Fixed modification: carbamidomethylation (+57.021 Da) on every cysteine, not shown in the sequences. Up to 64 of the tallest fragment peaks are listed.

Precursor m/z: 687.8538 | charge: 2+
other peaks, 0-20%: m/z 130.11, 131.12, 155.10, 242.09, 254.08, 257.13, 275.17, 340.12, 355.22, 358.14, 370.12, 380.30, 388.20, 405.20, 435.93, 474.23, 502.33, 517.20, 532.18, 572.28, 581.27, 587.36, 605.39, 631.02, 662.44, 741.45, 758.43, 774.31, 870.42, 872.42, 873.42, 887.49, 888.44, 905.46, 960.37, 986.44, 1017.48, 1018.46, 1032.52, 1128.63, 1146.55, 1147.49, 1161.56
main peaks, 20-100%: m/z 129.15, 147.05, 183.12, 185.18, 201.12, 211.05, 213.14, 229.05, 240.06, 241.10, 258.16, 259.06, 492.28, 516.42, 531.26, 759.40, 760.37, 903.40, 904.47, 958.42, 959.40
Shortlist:
1. EVEEEPGIHSLK(+8.01) (99%)
Monoisotopic mass: 1373.6918 Da | Bonds covered: 9 of 11 | Protein match: Hypoxia up-regulated protein 1 (HYOU1, Q9Y4L1) | Organism: Homo sapiens | Measured neutral mass: 1373.693 Da
Labelled peaks: {"y1": 155.10, "a2": 201.12, "b2-H2O": 211.05, "b2": 229.05, "b3-H2O": 340.12, "y3": 355.22, "b3": 358.14, "y7^2+": 380.30, "y4-H2O": 474.23, "y4": 492.28, "y5-H2O": 587.36, "y5": 605.39, "y6": 662.44, "y7-H2O": 741.45, "y7": 759.40, "y7 isotope": 760.37, "y8-H2O": 870.42, "y8": 888.44, "y9": 1017.48, "y9 isotope": 1018.46, "y10": 1146.55, "y10 isotope": 1147.49}

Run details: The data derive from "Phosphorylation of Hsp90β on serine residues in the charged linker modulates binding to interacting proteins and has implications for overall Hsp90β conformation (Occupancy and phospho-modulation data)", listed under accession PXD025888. The analysed material came from Homo sapiens. The data come from Orbitrap Fusion. The fragment scans are low resolution (about ±0.5 m/z).